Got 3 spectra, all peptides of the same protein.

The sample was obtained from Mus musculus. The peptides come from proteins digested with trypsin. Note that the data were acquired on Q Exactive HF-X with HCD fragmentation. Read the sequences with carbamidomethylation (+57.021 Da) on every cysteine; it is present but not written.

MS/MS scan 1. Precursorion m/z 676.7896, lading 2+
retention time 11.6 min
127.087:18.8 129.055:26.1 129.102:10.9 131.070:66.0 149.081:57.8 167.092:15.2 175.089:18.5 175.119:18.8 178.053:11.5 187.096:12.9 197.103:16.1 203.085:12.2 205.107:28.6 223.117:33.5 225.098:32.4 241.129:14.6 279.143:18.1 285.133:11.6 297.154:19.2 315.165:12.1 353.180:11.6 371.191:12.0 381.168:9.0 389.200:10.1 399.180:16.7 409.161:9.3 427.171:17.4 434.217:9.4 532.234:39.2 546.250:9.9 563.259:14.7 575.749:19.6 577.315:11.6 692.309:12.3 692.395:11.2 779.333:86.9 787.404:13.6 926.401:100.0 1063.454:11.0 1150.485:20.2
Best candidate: AMSHFSEECVR
Probability: 99%
Fragment annotation:
127.087:18.8[?] 129.055:26.1[?] 129.102:10.9[?] 131.070:66.0[?] 149.081:57.8[?] 167.092:15.2[?] 175.089:18.5[a2] 175.119:18.8[y1] 178.053:11.5[?] 187.096:12.9[?] 197.103:16.1[internal-SH-CO] 203.085:12.2[b2] 205.107:28.6[?] 223.117:33.5[?] 225.098:32.4[internal-SH] 241.129:14.6[?] 279.143:18.1[?] 285.133:11.6[internal-HF] 297.154:19.2[?] 315.165:12.1[?] 353.180:11.6[?] 371.191:12.0[?] 381.168:9.0[y6-H2O(2+)] 389.200:10.1[?] 399.180:16.7[a4] 409.161:9.3[b4-H2O] 427.171:17.4[b4] 434.217:9.4[y3] 532.234:39.2[y8(2+)] 546.250:9.9[?] 563.259:14.7[y4] 575.749:19.6[y9(2+)] 577.315:11.6[?] 692.309:12.3[?] 692.395:11.2[?] 779.333:86.9[y6] 787.404:13.6[?] 926.401:100.0[y7] 1063.454:11.0[y8] 1150.485:20.2[y9]

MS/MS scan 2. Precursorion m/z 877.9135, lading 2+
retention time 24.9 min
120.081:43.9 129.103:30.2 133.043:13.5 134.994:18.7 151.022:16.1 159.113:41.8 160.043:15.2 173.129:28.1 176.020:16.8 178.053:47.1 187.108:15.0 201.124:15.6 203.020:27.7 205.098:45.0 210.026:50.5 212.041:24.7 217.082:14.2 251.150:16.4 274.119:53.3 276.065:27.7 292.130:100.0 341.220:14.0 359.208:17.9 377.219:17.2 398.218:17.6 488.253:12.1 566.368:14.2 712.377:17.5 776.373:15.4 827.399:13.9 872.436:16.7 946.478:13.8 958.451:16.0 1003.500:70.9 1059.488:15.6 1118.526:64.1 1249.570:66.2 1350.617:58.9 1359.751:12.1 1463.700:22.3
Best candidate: FGSLTMDGGLRNVDCL
Probability: 99%
Fragment annotation:
120.081:43.9[imm(F)] 129.103:30.2[?] 133.043:13.5[imm(C(cam))] 134.994:18.7[?] 151.022:16.1[?] 159.113:41.8[?] 160.043:15.2[?] 173.129:28.1[internal-SL-CO] 176.020:16.8[?] 178.053:47.1[?] 187.108:15.0[?] 201.124:15.6[internal-SL] 203.020:27.7[?] 205.098:45.0[b2] 210.026:50.5[?] 212.041:24.7[?] 217.082:14.2[?] 251.150:16.4[?] 274.119:53.3[b3-H2O] 276.065:27.7[internal-DC] 292.130:100.0[b3] 341.220:14.0[?] 359.208:17.9[?] 377.219:17.2[?] 398.218:17.6[?] 488.253:12.1[b5-H2O] 566.368:14.2[?] 712.377:17.5[?] 776.373:15.4[y6] 827.399:13.9[?] 872.436:16.7[y7-NH3] 946.478:13.8[y8] 958.451:16.0[?] 1003.500:70.9[y9] 1059.488:15.6[?] 1118.526:64.1[y10] 1249.570:66.2[y11] 1350.617:58.9[y12] 1359.751:12.1[?] 1463.700:22.3[b14]

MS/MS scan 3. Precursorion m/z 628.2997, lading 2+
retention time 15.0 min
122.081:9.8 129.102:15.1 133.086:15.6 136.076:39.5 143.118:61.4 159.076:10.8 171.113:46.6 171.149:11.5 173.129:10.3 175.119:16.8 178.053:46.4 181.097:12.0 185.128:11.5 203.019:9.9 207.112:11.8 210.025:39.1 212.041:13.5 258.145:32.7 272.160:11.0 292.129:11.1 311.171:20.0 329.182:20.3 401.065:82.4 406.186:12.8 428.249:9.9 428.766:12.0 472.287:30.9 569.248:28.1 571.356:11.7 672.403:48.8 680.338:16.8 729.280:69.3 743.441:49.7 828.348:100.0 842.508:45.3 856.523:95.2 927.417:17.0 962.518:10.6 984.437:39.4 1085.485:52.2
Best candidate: AVTGVVCYACR
Probability: 99%
Fragment annotation:
122.081:9.8[?] 129.102:15.1[?] 133.086:15.6[?] 136.076:39.5[imm(Y)] 143.118:61.4[a2] 159.076:10.8[internal-TG] 171.113:46.6[b2] 171.149:11.5[?] 173.129:10.3[?] 175.119:16.8[y1] 178.053:46.4[?] 181.097:12.0[?] 185.128:11.5[?] 203.019:9.9[?] 207.112:11.8[?] 210.025:39.1[?] 212.041:13.5[?] 258.145:32.7[internal-VTG] 272.160:11.0[b3] 292.129:11.1[?] 311.171:20.0[b4-H2O] 329.182:20.3[b4] 401.065:82.4[?] 406.186:12.8[y3] 428.249:9.9[b5] 428.766:12.0[?] 472.287:30.9[?] 569.248:28.1[y4] 571.356:11.7[?] 672.403:48.8[?] 680.338:16.8[?] 729.280:69.3[y5] 743.441:49.7[?] 828.348:100.0[y6] 842.508:45.3[?] 856.523:95.2[?] 927.417:17.0[y7] 962.518:10.6[?] 984.437:39.4[y8] 1085.485:52.2[y9]

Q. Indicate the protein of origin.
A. Serine/threonine-protein kinase TBK1 (Tbk1, Q9WUN2).

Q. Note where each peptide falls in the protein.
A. AVTGVVCYACR (417-427), AMSHFSEECVR (597-607), FGSLTMDGGLRNVDCL (714-729).

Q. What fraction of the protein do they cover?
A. Sequence coverage: 38/729 residues, 5%.